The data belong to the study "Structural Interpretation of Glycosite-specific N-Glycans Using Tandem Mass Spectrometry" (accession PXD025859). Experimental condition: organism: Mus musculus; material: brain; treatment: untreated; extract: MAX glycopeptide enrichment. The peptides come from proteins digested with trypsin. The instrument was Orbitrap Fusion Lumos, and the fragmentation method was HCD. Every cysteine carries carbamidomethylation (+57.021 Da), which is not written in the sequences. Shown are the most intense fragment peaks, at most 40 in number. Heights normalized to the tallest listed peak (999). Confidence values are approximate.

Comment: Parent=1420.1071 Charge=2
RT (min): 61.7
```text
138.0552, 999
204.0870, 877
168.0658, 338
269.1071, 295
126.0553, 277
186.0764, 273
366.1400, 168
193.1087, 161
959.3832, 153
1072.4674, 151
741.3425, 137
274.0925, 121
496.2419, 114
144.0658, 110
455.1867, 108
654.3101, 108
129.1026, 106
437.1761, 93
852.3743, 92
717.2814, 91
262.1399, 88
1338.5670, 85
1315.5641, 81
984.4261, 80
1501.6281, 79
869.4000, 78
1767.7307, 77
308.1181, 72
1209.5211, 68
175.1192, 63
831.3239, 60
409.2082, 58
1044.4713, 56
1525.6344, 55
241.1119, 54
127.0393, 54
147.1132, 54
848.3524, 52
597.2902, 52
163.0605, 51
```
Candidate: HMWFDNQIHEADTTEDQSGTSFDK
Confidence in the match: 99%
Next best: n/a
Mods: none | Elemental formula: C121H171N33O45S | Monoisotopic mass: 2838.1828 Da | Explained intensity: 40% | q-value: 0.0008 | Precursor neutral mass: 2838.200 Da | Peptide ends: one end was not made by the enzyme
Fragment ions: 147.11: y(1) | 262.14: y(2) | 409.21: y(3) | 496.24: y(4) | 597.29: y(5) | 654.31: y(6) | 741.34: y(7) | 869.40: y(8) | 984.43: y(9) | 1315.56: y(12) | 1501.63: y(14) | 1767.73: y(16) | 269.11: b(2) | 455.19: b(3) | 717.28: b(5) | 831.32: b(6) | 959.38: b(7) | 1072.47: b(8) | 1209.52: b(9) | 1338.57: b(10) | 129.10: y(1)-H2O | 852.37: y(8)-NH3 | 437.18: b(3)-H2O | 241.11: a(2) | 1044.47: a(8)